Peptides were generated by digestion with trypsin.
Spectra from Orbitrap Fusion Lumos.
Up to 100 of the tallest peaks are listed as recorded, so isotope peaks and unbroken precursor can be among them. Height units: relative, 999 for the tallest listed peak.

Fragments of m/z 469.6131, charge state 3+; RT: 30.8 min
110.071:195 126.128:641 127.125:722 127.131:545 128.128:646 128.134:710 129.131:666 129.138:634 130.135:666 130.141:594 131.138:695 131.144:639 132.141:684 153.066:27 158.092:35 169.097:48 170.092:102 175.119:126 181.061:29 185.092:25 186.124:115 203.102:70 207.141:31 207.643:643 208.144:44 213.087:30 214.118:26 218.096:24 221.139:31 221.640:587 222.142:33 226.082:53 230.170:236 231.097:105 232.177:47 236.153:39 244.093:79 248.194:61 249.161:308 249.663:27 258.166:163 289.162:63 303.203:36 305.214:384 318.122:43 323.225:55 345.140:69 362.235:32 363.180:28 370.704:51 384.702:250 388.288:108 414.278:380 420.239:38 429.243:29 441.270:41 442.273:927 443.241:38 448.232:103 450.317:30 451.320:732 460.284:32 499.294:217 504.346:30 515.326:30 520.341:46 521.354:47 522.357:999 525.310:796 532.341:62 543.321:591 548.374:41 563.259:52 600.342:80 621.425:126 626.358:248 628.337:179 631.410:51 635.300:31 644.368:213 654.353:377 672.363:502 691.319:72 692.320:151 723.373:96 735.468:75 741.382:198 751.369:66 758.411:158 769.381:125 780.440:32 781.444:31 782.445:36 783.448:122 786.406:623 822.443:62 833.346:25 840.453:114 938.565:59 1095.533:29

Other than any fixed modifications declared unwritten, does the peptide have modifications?
Yes. Reportable: a TMTpro tag on the N-terminus and a TMTpro tag on K7.

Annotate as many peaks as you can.
mz,ion
522.36,y2
442.27,b1
525.31,b2-18
451.32,y1
127.13,tag reporter
128.13,tag reporter
131.14,tag reporter
132.14,tag reporter
130.14,tag reporter
129.13,tag reporter
128.13,tag reporter
126.13,tag reporter
131.14,tag reporter
129.14,tag reporter
786.41,b4
130.14,tag reporter
543.32,b2
221.64,b1(2+)
127.13,tag reporter
672.36,b3
305.21,intact tag
414.28,a1
654.35,b3-18
384.70,b4-18(2+)
644.37,a3
110.07,immonium H
758.41,a4
621.43,y3
769.38,b4-17
186.12,internal NV-28
231.10,internal TE
244.09,internal EN
735.47,y4
203.10,internal TE-28
345.14,internal TEN
226.08,internal EN-18
443.24,b5(2+)
222.14,b1(2+) iso1
213.09,internal TE-18
504.35,y2-18
515.33,a2
214.12,internal NV

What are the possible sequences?
[TMTpro]-HTENVAK[TMTpro], very strong, 99%